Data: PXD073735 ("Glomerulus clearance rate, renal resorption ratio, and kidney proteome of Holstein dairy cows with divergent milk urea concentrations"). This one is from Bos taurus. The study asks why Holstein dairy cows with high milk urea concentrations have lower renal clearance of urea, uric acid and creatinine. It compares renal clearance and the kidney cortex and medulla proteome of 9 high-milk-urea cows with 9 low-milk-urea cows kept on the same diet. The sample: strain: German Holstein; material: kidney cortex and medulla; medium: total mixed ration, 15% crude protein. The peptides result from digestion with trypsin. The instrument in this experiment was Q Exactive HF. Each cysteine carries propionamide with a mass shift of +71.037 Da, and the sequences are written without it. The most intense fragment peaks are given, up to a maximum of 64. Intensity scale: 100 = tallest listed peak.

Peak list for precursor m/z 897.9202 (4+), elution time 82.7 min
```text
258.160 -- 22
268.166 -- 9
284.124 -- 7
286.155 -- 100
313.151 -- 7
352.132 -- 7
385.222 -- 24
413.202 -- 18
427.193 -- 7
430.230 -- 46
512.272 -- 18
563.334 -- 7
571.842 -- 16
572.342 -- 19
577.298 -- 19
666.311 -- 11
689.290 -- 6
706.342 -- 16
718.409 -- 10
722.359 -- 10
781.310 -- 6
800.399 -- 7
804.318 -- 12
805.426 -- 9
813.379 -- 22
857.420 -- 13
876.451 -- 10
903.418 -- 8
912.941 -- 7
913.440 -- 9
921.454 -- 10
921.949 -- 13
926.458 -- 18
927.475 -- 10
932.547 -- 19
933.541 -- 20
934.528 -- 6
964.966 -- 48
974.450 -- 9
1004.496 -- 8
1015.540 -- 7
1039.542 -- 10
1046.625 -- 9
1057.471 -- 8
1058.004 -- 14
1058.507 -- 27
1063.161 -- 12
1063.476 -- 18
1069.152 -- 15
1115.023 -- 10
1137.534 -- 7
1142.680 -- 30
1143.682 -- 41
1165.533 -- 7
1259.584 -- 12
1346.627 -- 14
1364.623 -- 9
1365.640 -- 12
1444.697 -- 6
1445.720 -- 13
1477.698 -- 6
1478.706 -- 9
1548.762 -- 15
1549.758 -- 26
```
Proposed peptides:
  VWVPNTNFDDATNWSQNRPPCAGAAVEFPADK [99%]
Mods: only the fixed ones | Formula: C159H230N44O50S | Theoretical neutral mass: 3587.6528 Da | Precursor mass error: -0.3 ppm | Intensity explained: 50% | Bond coverage: 16 of 31 | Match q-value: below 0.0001 | From protein: Protein amnionless (AMN, F1MQD9) | Protein positions: 23-54 | Neutral mass: 3587.652 Da | Residues the ladder does not order: V1-W2, P4-A11, P20-A22, G23-A24, A25-V26, P29-K32
Marked peaks:
286.155  b2
964.966  y18++
430.230  y4
1058.507  y11-NH3
385.222  b3
258.160  a2
577.298  y5
413.202  y4-NH3
706.342  y6
1346.627  y13
1058.004  y19++
921.949  y17++ iso1
857.420  y16++
1259.584  b11
921.454  y17++
722.359  y14++
1115.023  y20++
876.451  y8
913.440  y17-NH3++ iso1
1004.496  y10
284.124  internal PAD
912.941  y17-NH3++
800.399  y15++
1165.533  y21++
427.193  internal PNTN
313.151  internal PNT
689.290  internal PNTNFD